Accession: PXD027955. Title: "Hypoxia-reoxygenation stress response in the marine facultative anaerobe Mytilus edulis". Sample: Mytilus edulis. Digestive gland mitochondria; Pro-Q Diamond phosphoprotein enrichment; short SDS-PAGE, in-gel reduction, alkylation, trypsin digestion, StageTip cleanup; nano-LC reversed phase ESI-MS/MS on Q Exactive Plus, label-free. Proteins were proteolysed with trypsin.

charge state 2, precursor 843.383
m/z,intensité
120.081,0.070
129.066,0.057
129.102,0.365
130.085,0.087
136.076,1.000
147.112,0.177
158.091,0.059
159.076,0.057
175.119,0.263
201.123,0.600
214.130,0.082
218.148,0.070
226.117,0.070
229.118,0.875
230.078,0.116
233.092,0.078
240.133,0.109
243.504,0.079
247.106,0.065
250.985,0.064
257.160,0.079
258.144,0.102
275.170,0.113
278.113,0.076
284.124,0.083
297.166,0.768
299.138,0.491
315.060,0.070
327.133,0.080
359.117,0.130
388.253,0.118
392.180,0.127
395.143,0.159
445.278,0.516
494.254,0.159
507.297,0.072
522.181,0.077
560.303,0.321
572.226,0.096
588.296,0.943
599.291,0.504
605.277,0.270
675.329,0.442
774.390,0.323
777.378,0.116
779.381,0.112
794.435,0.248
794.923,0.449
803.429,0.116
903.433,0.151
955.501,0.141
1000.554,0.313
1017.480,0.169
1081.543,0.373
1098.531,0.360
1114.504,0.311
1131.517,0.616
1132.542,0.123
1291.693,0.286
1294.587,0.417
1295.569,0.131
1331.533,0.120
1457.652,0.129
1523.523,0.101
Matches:
* VEYYNNEVDDGLQK | confident, 99%
Molecular formula: C73H108N18O28; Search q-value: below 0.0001; Protein match: Anoctamin (MEDL_22418, A0A8S3RFU4); Location: 477-490; Observed mass: 1684.751 Da
Annotated peaks: y1-H2O 129.102, y1-NH3 130.085, immonium Y 136.076, y1 147.112, a2 201.123, b2 229.118, y2-H2O 257.160, y2-NH3 258.144, y2 275.170, int(YN) 278.113, int(YY-CO) 299.138, int(YY) 327.133, y3 388.253, b3 392.180, y4 445.278, y5 560.303, y6 675.329, y7 774.390, y8 903.433, y9 1017.480, y10-NH3 1114.504, y10 1131.517, y11 1294.587, y12 1457.652